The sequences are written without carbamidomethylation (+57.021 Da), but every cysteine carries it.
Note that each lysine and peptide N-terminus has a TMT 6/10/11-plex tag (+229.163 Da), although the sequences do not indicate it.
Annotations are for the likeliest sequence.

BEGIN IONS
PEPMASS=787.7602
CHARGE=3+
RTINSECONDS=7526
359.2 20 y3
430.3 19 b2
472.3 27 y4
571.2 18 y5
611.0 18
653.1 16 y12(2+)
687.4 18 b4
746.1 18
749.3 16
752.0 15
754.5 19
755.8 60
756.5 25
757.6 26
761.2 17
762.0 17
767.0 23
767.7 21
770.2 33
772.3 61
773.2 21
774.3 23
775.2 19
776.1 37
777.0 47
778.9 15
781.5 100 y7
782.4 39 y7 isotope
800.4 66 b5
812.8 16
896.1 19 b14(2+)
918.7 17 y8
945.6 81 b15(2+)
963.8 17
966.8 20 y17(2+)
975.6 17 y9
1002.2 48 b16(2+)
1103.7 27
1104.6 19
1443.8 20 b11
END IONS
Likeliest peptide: VTPCIPCSLEGHPLVLPSR (confidence 0.99)
Elemental formula: C101[13C]4H174N27[15N]O29S2 | Share of listed intensity explained: 47% | Bond coverage: 10 of 18 | Protein match: Sacsin (SACS, Q9NZJ4)

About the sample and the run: The sample analysed here came from Homo sapiens. The digesting enzyme was trypsin. Mass spectrometer: Orbitrap Fusion. Fragmentation method: CID. Fragments were measured at unit resolution, so match them within 0.5 m/z.